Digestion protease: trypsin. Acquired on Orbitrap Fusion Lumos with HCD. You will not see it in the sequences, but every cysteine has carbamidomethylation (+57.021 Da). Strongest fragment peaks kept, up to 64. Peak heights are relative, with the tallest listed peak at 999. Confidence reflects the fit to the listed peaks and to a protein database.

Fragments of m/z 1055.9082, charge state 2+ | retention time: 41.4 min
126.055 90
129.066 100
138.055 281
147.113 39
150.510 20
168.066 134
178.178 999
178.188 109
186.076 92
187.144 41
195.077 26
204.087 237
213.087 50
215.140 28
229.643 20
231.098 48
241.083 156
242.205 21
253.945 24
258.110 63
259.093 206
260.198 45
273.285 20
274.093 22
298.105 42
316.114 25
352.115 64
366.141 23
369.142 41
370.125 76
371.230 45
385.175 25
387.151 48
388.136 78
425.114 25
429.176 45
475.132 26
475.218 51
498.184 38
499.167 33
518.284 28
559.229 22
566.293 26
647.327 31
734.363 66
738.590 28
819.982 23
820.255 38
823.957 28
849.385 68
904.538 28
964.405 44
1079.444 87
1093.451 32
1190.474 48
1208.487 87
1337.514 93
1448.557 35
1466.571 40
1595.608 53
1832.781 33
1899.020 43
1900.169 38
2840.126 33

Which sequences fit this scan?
{"GAEEEEEEEDDDSEEEIK": 0.99}

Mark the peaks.
129.07 is b2; 147.11 is y1; 258.11 is b3; 260.20 is y2; 369.14 is b4-H2O; 370.13 is internal EEE-H2O; 371.23 is y3-H2O; 387.15 is b4; 388.14 is internal EEE; 475.13 is internal EDDD; 498.18 is b5-H2O; 518.28 is y4; 647.33 is y5; 734.36 is y6; 849.39 is y7; 964.41 is y8; 1079.44 is y9; 1190.47 is y10-H2O; 1208.49 is y10; 1337.51 is y11; 1448.56 is y12-H2O; 1466.57 is y12; 1595.61 is y13